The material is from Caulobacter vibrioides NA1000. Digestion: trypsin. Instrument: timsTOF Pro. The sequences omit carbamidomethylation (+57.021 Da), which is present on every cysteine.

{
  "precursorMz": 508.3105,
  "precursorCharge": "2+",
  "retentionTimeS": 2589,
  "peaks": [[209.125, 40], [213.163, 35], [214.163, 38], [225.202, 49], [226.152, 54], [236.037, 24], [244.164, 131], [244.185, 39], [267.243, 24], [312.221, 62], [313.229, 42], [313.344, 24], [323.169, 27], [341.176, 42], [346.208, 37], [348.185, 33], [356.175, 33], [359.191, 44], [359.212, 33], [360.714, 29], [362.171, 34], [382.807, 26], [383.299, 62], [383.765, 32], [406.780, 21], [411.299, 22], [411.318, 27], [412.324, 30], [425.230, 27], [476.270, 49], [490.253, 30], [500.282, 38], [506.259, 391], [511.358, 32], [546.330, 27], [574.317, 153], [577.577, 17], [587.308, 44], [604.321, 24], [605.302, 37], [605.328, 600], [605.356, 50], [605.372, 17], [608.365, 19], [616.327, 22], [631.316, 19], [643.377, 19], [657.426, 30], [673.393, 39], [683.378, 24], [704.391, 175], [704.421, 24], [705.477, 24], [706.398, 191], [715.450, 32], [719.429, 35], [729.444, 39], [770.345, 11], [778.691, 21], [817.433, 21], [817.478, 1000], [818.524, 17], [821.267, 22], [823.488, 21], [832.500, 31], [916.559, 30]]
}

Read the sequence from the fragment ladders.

The neutral mass is 1014.606 Da for the 2+ precursor at m/z 508.3105.

y series, C-terminal end first, starting from the mass of water plus a proton (19.018):
y2 244.164: +225.146 = a mass that would fit K + P
y3 359.191: +115.027 = D
y4 506.259: +147.068 = F
y5 605.328: +99.069 = V
y6 704.391: +99.063 = V
y7 817.478: +113.087 = L/I
y8 916.559: +99.081 = V
Last y ion to MH+: 99.05 = V

b series, reading in from the N-terminus, initial value a proton (1.007):
b? 411.299: +410.292 = a gap of unknown composition
b? 657.426: +246.127 = a mass that would fit F + V
(MH+ - H2O) less the final b ion: 340.18 = a gap of unknown composition

Sequence with mass gaps: VVLVVFD{225.146}. I and L are not distinguished.

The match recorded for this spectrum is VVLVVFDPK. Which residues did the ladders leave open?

The gap of 225.146 is PK, calculated 225.148.
Its calculated mass is 1014.611 Da, and the precursor gives 1014.606.

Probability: 0.99
Matched peaks: 226.152 = y2-18; 244.164 = y2; 341.176 = y3-18; 359.191 = y3; 362.171 = int VFD; 383.299 = a4; 411.299 = b4; 506.259 = y4; 587.308 = y5-18; 605.328 = y5; 657.426 = b6; 704.391 = y6; 817.478 = y7; 916.559 = y8